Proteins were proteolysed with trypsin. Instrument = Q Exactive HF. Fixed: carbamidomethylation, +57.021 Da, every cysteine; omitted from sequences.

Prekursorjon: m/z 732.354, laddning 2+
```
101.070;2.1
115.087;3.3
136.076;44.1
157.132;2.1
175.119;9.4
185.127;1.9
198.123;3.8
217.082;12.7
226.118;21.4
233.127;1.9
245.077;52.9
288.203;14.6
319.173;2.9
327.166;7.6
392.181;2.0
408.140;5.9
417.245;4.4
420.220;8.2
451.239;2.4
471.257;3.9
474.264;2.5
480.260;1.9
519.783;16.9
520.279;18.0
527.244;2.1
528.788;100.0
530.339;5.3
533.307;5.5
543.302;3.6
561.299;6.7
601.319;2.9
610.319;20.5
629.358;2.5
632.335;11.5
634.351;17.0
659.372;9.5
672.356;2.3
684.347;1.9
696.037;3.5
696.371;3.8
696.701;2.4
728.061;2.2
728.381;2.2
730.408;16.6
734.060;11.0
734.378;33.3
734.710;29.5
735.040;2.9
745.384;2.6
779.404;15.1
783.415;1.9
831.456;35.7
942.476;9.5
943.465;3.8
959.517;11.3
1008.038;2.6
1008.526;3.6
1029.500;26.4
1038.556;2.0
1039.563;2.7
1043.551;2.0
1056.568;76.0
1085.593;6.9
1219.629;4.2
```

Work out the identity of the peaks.
  175.119 y(1) +R
  288.203 y(2) +L
  417.245 y(3) +E
  659.372 y(5) +EI
  730.408 y(6) +A
  831.456 y(7) +T
  959.517 y(8) +Q
  480.260 y(8)(2+)
  1056.568 y(9) +P
  528.788 y(9)(2+)
  1219.629 y(10) +Y
  610.319 y(10)(2+)
  245.077 b(2) +DE
  408.140 b(3) +Y
  471.257 y(8)-18(2+)
  1038.556 y(9)-18
  519.783 y(9)-18(2+)
  520.279 y(9)-17(2+)
  601.319 y(10)-18(2+)
  217.082 a(2)
  198.123 internal-PQ-28
  226.118 internal-PQ
  327.166 internal-PQT
  527.244 internal-PQTAE
  101.070 immonium Q
  136.076 immonium Y

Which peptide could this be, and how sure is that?
DEYPQTAEIELR
Reliability: 99%

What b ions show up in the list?
b2 and b3.

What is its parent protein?
Glutamate decarboxylase (gad, P73043), residues 92 to 103.

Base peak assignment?
The identity of the m/z 528.788 peak is y(9)(2+): the last 9 residues (PQTAEIELR), charge 2+.